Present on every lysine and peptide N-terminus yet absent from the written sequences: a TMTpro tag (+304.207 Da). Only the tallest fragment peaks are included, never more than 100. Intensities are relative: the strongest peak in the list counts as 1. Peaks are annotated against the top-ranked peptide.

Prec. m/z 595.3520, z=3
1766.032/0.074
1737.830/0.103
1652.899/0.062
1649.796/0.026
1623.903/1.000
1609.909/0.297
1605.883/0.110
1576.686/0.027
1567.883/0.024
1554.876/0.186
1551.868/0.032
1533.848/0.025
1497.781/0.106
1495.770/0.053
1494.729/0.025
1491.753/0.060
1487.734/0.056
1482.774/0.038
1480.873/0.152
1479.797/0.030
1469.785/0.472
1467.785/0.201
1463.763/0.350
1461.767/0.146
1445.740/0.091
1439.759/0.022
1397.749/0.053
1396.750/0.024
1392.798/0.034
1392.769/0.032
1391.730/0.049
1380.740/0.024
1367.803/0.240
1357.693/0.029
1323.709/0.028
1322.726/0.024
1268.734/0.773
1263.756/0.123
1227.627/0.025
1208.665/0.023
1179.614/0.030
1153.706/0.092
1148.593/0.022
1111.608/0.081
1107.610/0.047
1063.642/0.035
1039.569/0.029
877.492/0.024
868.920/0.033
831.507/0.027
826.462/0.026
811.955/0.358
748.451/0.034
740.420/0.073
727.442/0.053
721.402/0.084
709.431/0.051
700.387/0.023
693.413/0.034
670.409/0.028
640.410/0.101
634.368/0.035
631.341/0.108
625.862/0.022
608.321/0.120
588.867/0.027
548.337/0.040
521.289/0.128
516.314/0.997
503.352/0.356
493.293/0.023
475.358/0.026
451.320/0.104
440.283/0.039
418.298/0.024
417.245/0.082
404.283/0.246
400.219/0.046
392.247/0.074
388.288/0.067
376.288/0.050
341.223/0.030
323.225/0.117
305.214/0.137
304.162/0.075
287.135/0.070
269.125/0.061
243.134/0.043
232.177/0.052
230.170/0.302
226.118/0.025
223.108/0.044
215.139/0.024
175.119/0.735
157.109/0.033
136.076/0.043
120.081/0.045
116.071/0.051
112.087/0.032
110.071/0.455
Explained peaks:
175.119 → y1 +R
304.162 → y2 +E
417.245 → y3 +L
516.314 → y4 +V
631.341 → y5 +D
1063.642 → y6 +K
588.867 → y7 2+ +L
1263.756 → y8 +S
1392.798 → y9 +E
392.247 → b1 +S
521.289 → b2 +E
608.321 → b3 +S
721.402 → b4 +L
1153.706 → b5 +K
1268.734 → b6 +D
1367.803 → b7 +V
1480.873 → b8 +L
157.109 → y1-H2O
287.135 → y2-NH3
400.219 → y3-NH3
625.862 → b6-H2O 2+
493.293 → a2
693.413 → a4
748.451 → int SLKD
112.087 → imm. R-NH3
305.214 → whole tag
What it could be:
1) SESLKDVLER [0.99]
Modified residues: only the fixed ones | Elemental formula: C65[13C]14H136N16[15N]4O25 | Calculated monoisotopic mass: 1783.0337 Da | Intensity explained: 37% | Backbone bonds with an ion: 9 of 9 | Protein match: Bisphosphoglycerate mutase (Bpgm, P15327) | Position in protein: 155-164 | Species: Mus musculus | Neutral mass: 1783.034 Da | Order not fixed by the main ion series: none

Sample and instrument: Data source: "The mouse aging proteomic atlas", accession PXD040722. Origin (species): Mus musculus. Digested with trypsin. Mass spectrometer used: Orbitrap Fusion Lumos.